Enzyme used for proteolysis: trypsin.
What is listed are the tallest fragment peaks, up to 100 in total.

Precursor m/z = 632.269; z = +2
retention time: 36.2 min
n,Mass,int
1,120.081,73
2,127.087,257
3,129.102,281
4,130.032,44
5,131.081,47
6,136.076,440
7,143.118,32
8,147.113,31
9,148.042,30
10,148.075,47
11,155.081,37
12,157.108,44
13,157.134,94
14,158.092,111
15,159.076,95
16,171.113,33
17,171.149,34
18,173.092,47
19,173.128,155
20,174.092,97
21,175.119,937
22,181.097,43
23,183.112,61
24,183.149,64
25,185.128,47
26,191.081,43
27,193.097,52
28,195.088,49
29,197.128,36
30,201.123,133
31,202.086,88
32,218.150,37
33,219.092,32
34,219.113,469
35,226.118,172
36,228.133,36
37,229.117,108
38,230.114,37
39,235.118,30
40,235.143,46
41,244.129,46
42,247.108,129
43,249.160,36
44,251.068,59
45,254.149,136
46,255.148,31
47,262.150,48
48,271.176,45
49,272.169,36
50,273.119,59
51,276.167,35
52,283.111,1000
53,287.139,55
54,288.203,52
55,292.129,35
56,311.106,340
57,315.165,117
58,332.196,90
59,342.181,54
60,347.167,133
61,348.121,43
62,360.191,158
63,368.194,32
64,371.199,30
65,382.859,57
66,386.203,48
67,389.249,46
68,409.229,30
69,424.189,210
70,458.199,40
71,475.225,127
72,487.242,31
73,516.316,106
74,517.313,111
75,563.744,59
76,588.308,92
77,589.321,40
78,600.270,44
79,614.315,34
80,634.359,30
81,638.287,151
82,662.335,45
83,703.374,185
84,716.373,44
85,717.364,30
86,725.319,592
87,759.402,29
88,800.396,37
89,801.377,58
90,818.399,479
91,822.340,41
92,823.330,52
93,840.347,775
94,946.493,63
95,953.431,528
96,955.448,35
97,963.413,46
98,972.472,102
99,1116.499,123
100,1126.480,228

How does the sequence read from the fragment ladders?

The precursor m/z of 632.269 at charge 2+ translates to a neutral mass of 1262.523 Da.

y series, read from the C-terminus, starting from water plus a proton (19.018):
y1 175.119: +156.101 = R
y3 347.167: +172.048 = possibly D + G
y4 475.225: +128.058 = Q
y5 638.287: +163.062 = Y
y6 725.319: +87.032 = S
y7 840.347: +115.028 = D
y8 953.431: +113.084 = L/I
y9 1116.499: +163.068 = Y
MH+ minus the last y ion: 147.03 = M(+15.99)

Take a proton (1.007) as the start and read the b series from the N-terminus:
b2 311.106: +310.099 = possibly M(+15.99) + Y
b3 424.189: +113.083 = L/I

The steps fix M[+15.9949]YLDSYQ(172.048 Da)R, where a mass stands for residues that they leave open. Mass does not tell L from I, so L stands for either.

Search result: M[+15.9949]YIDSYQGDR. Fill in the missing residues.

GD weighs 172.048, for the gap of 172.048.
Total: 1262.524 Da calculated, 1262.523 Da from the precursor.

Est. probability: 99%
Peak identities: 175.119 = y1 | 347.167 = y3 | 475.225 = y4 | 638.287 = y5 | 725.319 = y6 | 840.347 = y7 | 953.431 = y8 | 1116.499 = y9 | 311.106 = b2 | 424.189 = b3 | 157.108 = y1-H2O | 158.092 = y1-NH3 | 273.119 = y2-NH3 | 458.199 = y4-NH3 | 822.340 = y7-H2O | 247.108 = b2-CH4SO | 360.191 = b3-CH4SO | 283.111 = a2 | 600.270 = p-CH4SO++ | 201.123 = internal-ID-CO | 229.117 = internal-ID | 292.129 = internal-YQ | 136.076 = imm. Y